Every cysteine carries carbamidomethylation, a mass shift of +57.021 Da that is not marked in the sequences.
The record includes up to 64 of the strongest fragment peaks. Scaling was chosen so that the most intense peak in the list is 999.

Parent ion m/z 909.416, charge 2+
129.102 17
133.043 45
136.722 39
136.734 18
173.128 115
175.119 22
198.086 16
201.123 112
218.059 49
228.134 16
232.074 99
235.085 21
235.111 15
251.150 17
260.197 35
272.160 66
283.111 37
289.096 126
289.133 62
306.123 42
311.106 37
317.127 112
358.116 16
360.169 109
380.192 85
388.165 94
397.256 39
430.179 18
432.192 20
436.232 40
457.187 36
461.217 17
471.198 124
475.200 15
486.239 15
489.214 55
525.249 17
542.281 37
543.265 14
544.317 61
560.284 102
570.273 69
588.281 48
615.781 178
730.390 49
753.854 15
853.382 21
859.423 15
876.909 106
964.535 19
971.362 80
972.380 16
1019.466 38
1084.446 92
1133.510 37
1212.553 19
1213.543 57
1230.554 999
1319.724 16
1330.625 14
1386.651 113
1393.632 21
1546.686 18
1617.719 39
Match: SIACGVPNCEGEFHLK
Posterior probability: 99%
Runners-up: -
Modified residues: only the fixed ones; Elemental formula: C77H120N22O25S2; Share of listed intensity explained: 73%; Backbone bonds with an ion: 12 of 15; Protein: Uncharacterized protein (PSYICH_LOCUS9647, A0A9P0CZT7); Position in protein: 30-45; Measured neutral mass: 1816.817 Da; Order not fixed by the main ion series: S1-I2, G11-E12, L15-K16
Fragment matches: 129.102 y1-H2O, 133.043 imm(C(cam)), 173.128 a2, 201.123 b2, 218.059 internal CG, 232.074 internal AC, 251.150 internal HL, 260.197 y2, 272.160 b3, 289.096 internal ACG, 317.127 internal CGV, 388.165 internal ACGV, 397.256 y3, 432.192 b4, 461.217 a5, 471.198 b5-H2O, 489.214 b5, 544.317 y4, 560.284 a6, 570.273 b6-H2O, 588.281 b6, 615.781 y10^2, 730.390 y6, 859.423 y7, 1019.466 y8, 1133.510 y9, 1212.553 y10-H2O, 1213.543 y10-NH3, 1230.554 y10, 1386.651 y12, 1546.686 y13, 1617.719 y14

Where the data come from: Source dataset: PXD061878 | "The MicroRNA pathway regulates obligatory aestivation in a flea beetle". The sample originates from Psylliodes chrysocephalus. The sample: material: whole body, adult females (pool of 4). Protein digestion was performed with trypsin. Setup: Q Exactive, HCD.